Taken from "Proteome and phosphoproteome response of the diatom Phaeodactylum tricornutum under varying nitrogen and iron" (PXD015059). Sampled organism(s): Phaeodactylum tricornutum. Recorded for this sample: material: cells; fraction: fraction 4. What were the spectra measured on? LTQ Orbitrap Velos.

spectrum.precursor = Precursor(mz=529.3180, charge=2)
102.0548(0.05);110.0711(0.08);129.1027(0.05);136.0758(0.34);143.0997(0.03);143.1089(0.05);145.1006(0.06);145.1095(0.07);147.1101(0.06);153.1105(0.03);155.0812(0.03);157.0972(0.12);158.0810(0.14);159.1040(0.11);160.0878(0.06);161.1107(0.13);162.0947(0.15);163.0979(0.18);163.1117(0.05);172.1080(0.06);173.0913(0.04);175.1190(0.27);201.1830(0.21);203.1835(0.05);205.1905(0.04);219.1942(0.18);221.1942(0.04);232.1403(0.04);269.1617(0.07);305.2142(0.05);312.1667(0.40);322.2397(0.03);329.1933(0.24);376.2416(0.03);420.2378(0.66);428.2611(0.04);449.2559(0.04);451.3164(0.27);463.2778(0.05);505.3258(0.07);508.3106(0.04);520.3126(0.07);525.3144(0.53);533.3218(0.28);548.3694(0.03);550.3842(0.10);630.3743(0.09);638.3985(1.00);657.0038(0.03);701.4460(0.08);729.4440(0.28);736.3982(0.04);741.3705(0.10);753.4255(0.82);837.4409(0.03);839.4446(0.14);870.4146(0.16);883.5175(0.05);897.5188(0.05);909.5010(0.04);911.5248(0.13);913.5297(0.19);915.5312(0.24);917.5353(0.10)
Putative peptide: [+304.2054]-DLPVPGR
Estimated probability: 99%
Lower-ranked matches: n/a
Modifications: an iTRAQ 8-plex tag on the N-terminus; Precursor error: -1.9 ppm; Matched intensity: 45%; Backbone bonds with an ion: 6 of 6
Ions assigned:
155.0812,int. PG
175.1190,y1
232.1403,y2
305.2142,intact tag
312.1667,y3-NH3
329.1933,y3
420.2378,b1
428.2611,y4
505.3258,a2
520.3126,parent-H2O²⁺
525.3144,y5
533.3218,b2
630.3743,b3
638.3985,y6
701.4460,a4
729.4440,b4
883.5175,b6